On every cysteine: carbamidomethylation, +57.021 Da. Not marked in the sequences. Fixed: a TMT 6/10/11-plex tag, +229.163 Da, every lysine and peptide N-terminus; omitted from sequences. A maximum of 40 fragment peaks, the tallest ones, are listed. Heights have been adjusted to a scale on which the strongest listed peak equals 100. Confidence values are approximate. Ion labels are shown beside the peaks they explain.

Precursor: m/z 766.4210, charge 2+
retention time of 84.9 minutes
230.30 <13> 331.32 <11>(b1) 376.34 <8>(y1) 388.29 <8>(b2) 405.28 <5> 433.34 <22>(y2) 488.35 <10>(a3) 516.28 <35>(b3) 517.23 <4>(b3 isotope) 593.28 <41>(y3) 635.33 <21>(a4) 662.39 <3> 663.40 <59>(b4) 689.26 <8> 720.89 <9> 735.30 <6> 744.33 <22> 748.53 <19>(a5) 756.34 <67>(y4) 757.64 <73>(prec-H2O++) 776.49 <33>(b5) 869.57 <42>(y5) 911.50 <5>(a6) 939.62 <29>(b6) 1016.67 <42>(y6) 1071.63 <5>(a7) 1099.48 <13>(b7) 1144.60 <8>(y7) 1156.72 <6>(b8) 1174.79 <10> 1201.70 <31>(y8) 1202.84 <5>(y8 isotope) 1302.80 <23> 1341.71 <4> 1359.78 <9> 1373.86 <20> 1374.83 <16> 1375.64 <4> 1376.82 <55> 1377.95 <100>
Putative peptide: TGQFIYCGK
Chance of being right: 0.99
Modifications: only the fixed ones; Elemental formula: C64[13C]8H112N14[15N]2O18S; Theoretical neutral mass: 1530.8270 Da; Mass error: +0.3 ppm; Share of listed intensity explained: 66%; Backbone bonds with an ion: 8 of 8; Source protein: 60S ribosomal protein L8-3 (PAPYR_2809, A0ABQ8UP62); Protein positions: 577-585; Termini: one end was not made by the enzyme

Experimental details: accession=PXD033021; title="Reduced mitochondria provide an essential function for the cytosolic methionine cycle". Biological source: Paratrimastix pyriformis. Protein digestion was performed with trypsin. The spectra come from Orbitrap Fusion, and fragmentation was by CID. Low-resolution MS/MS; allow 0.5 m/z on fragment masses.